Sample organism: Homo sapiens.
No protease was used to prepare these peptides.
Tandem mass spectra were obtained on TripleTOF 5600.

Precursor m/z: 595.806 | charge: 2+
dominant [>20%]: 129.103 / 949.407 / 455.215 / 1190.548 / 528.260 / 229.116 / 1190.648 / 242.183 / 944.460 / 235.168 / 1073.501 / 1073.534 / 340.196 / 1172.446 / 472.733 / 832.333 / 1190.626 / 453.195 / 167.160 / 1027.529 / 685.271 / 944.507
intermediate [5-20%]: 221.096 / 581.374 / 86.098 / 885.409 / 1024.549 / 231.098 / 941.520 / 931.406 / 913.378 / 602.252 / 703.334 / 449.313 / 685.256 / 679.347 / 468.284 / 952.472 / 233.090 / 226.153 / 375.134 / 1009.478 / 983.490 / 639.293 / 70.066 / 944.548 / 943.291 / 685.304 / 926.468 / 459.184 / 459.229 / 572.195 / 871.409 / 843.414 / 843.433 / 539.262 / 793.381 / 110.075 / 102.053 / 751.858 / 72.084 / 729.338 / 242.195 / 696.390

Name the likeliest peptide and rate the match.
KIPELDM[Oxidation]TEV
Confidence: 0.99
Competing matches: nothing close

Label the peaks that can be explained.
[(949.41, "y8"), (242.18, "b2"), (468.28, "b4"), (581.37, "b5"), (696.39, "b6"), (843.43, "b7"), (944.46, "b8"), (472.73, "b8^2+"), (1073.53, "b9"), (229.12, "y2-H2O"), (931.41, "y8-H2O"), (926.47, "b8-H2O"), (528.26, "b9-H2O^2+"), (455.22, "internal PELD"), (70.07, "immonium P"), (86.10, "immonium L/I"), (102.05, "immonium E")]

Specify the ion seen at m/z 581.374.
Peak at m/z 581.374, assigned b5: the first 5 residues (KIPEL), charge 1+.

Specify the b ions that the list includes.
b2, b4, b5, b6, b7, b8 and b9.

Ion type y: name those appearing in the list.
y8.

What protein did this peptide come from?
Prosaposin (PSAP, P07602), residues 158 to 167.